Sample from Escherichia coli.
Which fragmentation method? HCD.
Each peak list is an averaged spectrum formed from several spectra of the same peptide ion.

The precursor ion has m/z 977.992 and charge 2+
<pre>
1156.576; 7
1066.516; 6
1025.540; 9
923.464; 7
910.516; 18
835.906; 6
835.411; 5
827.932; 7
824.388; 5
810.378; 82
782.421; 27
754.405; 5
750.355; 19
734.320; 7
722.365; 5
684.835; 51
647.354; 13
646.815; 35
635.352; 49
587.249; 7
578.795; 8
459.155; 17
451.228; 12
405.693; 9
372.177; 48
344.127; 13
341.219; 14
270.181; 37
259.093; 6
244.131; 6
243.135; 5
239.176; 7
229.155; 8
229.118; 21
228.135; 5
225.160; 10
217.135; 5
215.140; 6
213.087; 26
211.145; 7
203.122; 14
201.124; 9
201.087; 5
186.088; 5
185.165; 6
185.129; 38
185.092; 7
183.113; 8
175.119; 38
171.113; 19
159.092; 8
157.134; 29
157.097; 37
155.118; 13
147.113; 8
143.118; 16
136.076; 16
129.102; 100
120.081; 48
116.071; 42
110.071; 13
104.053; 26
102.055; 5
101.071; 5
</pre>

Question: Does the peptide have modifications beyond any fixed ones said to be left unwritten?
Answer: Affirmative: oxidation on M6.

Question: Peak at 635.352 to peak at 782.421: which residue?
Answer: With a residue mass of 147.068, phenylalanine (F) matches the gap of 147.069.

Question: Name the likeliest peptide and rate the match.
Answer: GVLAVM(+15.99)PDMDKFPYTVR [0.99]

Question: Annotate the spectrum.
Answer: a2 (129.102); y11++ (684.835); y5 (635.352); F immonium (120.081); int. LA (185.129); y1 (175.119); b2 (157.097); b3 (270.181); int. LA-CO (157.134); y6 (782.421); M immonium (104.053); int. PD (213.087); int. AV (171.113); y7 (910.516); int. PDMD (459.155); int. AV-CO (143.118); Y immonium (136.076); b4 (341.219); int. PDM (344.127); int. TV (201.124); y8 (1025.540); int. TV-H2O (183.113); y9++ (578.795); int. PD-CO (185.092); y9 (1156.576); int. PDMDKF (734.320); int. PDMDK (587.249); int. DK (244.131)

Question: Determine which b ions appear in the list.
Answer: b2, b3 and b4.

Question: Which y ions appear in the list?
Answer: y1, y5, y6, y7, y8, y9 and y11.

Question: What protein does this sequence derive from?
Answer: Polyribonucleotide nucleotidyltransferase (pnp, P05055), residues 410 to 426.